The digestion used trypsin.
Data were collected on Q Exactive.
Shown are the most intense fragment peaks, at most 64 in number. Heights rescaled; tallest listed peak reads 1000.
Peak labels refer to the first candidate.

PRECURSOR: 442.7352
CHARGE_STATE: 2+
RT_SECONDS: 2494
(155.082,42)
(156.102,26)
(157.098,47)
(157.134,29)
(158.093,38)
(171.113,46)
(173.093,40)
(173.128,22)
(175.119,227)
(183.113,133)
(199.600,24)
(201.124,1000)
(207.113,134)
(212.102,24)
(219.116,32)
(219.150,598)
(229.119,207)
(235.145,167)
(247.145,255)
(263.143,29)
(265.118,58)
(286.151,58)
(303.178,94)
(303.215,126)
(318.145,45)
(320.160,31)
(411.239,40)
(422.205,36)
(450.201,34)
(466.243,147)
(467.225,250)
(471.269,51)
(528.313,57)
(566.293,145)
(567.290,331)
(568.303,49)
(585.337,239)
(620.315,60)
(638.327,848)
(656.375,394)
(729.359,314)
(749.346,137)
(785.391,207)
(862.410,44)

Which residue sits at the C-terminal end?
Arginine (R).

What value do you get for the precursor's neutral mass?
In daltons, 883.456, from (m/z − 1.00728) × 2.

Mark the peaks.
175.119 (y1); 303.178 (y3); 466.243 (y4); 567.290 (y5); 638.327 (y6); 785.391 (y7); 247.145 (b2); 158.093 (y1-NH3); 286.151 (y3-NH3); 620.315 (y6-H2O); 219.150 (a2); 155.082 (AT-H2O internal); 173.093 (AT internal); 265.118 (TY internal); 320.160 (FAT internal)

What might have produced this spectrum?
VFATYAGR
Reliability: firm